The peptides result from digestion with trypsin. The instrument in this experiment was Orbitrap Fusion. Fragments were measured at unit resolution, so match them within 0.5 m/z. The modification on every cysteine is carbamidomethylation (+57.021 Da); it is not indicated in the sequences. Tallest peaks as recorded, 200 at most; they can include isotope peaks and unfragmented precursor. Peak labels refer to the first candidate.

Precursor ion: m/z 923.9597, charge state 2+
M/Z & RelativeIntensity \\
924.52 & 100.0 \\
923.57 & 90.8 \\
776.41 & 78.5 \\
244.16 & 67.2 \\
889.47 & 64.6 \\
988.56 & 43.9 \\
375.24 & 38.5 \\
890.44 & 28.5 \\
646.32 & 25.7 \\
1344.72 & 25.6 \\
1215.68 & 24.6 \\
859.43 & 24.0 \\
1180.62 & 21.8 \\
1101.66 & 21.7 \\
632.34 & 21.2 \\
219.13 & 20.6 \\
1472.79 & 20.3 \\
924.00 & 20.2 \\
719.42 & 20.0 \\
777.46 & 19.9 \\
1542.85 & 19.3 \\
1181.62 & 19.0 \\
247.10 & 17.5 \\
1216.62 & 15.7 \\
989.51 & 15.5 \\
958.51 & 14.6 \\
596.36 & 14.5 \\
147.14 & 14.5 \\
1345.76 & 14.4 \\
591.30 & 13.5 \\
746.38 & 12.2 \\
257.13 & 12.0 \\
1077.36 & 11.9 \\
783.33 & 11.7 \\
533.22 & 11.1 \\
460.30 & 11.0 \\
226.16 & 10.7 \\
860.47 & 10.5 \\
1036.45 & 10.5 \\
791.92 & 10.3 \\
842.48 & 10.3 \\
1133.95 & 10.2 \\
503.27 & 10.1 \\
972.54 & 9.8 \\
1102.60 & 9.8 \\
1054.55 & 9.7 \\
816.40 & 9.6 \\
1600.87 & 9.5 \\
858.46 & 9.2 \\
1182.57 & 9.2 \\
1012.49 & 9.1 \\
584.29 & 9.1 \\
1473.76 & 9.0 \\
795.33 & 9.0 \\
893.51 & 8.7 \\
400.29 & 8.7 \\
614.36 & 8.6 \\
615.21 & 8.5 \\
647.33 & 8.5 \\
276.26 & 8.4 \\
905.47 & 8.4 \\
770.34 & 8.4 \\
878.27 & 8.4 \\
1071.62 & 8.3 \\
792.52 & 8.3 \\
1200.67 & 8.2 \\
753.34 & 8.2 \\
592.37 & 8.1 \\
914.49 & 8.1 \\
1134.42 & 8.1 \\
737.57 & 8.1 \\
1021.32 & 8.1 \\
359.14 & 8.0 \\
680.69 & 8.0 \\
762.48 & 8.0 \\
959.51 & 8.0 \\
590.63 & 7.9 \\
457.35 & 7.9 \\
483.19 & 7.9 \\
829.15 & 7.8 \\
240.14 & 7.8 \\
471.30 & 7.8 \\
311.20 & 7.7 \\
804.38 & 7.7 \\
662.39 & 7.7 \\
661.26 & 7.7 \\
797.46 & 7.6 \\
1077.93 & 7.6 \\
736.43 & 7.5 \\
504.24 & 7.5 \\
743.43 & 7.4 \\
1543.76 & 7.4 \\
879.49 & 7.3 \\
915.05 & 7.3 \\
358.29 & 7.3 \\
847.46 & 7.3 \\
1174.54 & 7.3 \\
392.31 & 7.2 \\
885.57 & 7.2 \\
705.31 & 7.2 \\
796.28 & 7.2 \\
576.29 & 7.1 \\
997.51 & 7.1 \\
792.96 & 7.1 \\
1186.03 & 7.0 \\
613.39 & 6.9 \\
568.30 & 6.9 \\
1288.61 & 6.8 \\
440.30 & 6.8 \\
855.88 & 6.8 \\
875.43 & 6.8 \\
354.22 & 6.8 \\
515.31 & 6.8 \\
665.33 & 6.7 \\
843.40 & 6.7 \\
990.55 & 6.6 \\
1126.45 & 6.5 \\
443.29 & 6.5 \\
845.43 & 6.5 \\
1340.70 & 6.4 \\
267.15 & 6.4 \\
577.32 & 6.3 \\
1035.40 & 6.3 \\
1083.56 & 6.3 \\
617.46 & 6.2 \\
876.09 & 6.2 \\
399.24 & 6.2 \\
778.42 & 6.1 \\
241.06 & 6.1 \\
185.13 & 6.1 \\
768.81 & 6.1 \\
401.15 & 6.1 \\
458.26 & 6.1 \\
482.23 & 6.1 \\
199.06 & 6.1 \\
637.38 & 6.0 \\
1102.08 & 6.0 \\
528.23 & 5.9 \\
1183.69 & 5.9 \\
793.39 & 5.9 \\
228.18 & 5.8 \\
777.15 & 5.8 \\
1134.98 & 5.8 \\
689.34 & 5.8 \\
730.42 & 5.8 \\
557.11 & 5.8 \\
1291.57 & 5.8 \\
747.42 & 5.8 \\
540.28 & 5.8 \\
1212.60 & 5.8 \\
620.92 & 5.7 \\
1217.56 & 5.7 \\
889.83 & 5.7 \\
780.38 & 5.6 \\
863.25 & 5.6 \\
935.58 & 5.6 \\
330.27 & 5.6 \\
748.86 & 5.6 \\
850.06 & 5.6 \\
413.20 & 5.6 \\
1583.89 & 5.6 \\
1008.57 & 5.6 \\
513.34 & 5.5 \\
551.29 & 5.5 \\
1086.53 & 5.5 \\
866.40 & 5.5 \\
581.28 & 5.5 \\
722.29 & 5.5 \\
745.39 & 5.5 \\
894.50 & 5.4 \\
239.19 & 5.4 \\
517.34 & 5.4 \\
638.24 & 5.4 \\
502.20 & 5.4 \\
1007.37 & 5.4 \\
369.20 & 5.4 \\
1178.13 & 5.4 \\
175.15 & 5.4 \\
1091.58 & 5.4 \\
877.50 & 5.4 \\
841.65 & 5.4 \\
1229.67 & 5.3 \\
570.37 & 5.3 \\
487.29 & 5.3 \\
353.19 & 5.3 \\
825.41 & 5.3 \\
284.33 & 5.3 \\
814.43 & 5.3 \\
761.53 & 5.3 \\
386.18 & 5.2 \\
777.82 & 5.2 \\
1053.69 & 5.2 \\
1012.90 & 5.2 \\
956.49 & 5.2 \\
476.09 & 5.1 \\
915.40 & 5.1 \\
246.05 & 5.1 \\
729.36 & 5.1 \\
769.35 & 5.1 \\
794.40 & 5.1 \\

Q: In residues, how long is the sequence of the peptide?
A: It has 17 residues.

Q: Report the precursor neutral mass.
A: Multiplying (m/z − 1.00728) by 2 gives a neutral mass of 1845.905 Da.

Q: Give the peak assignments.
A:
147.14 → y1
244.16 → y2
359.14 → y3
460.30 → y4
591.30 → y5
662.39 → y6
719.42 → y7
776.41 → y8
889.47 → y9
988.56 → y10
1101.66 → y11
1215.68 → y12
1344.72 → y13
1472.79 → y14
1600.87 → y15
247.10 → b2
375.24 → b3
503.27 → b4
632.34 → b5
746.38 → b6
859.43 → b7
958.51 → b8
1071.62 → b9
226.16 → y2-H2O
443.29 → y4-NH3
1583.89 → y15-NH3
614.36 → b5-H2O
729.36 → b6-NH3
842.48 → b7-NH3
1054.55 → b9-NH3
219.13 → a2
915.05 → precursor-H2O(2+)
747.42 → b6 isotope
843.40 → b7-NH3 isotope
860.47 → b7 isotope
959.51 → b8 isotope
989.51 → y10 isotope
1216.62 → y12 isotope
1345.76 → y13 isotope
1473.76 → y14 isotope

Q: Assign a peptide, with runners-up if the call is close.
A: {"M(ox)VQQENLVIGGAMTDPK": "very strong, 99%"}